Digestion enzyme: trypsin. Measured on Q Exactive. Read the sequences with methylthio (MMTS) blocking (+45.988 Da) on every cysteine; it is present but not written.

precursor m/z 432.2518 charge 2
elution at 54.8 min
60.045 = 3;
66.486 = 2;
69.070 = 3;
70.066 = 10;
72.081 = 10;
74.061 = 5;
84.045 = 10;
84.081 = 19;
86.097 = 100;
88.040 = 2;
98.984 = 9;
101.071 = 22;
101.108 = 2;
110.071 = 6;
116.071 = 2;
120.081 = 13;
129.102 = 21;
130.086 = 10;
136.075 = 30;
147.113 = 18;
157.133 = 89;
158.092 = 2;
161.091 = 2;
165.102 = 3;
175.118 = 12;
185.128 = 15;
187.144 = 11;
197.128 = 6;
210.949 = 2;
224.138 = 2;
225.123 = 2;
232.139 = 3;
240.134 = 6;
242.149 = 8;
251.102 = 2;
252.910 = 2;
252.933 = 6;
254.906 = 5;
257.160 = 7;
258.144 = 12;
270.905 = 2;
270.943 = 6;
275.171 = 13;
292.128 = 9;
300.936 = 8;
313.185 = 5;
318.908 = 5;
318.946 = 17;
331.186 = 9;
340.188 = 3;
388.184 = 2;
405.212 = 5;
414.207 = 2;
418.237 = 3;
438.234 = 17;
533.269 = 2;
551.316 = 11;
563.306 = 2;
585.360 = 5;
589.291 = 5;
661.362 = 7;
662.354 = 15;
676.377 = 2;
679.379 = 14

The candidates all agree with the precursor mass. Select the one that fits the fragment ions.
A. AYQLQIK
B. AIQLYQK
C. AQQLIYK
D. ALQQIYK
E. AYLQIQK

Answer: B, AIQLYQK. b and y ions matched in the spectrum: 1 for A, 8 for B, 1 for C, 6 for D and 2 for E.

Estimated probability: 99%
Fragment ions: 84.05 -> imm Q-NH3; 84.08 -> imm K-NH3; 86.10 -> imm L/I; 101.07 -> imm Q; 101.11 -> imm K; 129.10 -> y1-H2O; 130.09 -> y1-NH3; 136.08 -> imm Y; 147.11 -> y1; 157.13 -> a2; 185.13 -> b2; 242.15 -> int(IQ); 257.16 -> y2-H2O; 258.14 -> y2-NH3; 275.17 -> y2; 292.13 -> int(YQ); 313.19 -> b3; 340.19 -> y5++; 405.21 -> int(QLY); 438.23 -> y3; 533.27 -> int(QLYQ); 551.32 -> y4; 662.35 -> y5-NH3; 679.38 -> y5